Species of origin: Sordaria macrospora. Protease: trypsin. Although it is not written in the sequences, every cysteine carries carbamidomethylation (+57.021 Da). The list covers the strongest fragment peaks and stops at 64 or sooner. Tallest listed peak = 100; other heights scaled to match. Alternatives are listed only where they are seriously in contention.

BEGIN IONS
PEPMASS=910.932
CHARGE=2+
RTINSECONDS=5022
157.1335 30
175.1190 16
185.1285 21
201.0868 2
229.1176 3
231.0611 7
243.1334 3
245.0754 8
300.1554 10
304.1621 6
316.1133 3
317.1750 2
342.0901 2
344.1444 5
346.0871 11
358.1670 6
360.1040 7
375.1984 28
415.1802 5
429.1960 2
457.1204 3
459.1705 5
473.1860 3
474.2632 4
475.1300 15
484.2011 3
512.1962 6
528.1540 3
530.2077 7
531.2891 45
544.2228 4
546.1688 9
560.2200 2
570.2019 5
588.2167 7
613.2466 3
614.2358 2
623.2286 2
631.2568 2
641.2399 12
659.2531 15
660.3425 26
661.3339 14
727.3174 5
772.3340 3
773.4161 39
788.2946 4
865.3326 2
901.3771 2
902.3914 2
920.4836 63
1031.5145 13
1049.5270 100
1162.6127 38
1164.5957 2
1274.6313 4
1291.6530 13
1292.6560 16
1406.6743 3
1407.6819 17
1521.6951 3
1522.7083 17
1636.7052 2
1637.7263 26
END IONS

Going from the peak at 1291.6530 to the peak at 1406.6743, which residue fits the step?
It works out to 115.0213, which fits aspartate (D) (residue mass 115.0269).

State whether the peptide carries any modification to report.
Negative.

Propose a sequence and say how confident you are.
1. ALDDDEIEFLEGVAER | confident

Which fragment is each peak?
{"157.1335": "a2", "175.1190": "y1", "185.1285": "b2", "201.0868": "internal AE", "229.1176": "internal LD", "231.0611": "internal DD", "243.1334": "internal EI", "245.0754": "internal DE", "300.1554": "b3", "304.1621": "y2", "344.1444": "internal LDD", "346.0871": "internal DDD", "360.1040": "internal DDE", "375.1984": "y3", "415.1802": "b4", "459.1705": "internal LDDD", "473.1860": "internal DDEI", "474.2632": "y4", "475.1300": "internal DDDE", "512.1962": "b5-18", "530.2077": "b5", "531.2891": "y5", "631.2568": "a6", "641.2399": "b6-18", "659.2531": "b6", "772.3340": "b7", "773.4161": "y7", "901.3771": "b8", "920.4836": "y8", "1031.5145": "y9-18", "1049.5270": "y9", "1162.6127": "y10", "1274.6313": "y11-17", "1291.6530": "y11", "1292.6560": "y11 iso1", "1406.6743": "y12", "1521.6951": "y13"}

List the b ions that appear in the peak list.
b2, b3, b4, b5, b6, b7 and b8.

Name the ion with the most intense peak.
mz=1049.5270; ion=y9; description=the last 9 residues (EFLEGVAER), charge 1+

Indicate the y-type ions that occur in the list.
y1, y2, y3, y4, y5, y7, y8, y9, y10, y11, y12 and y13.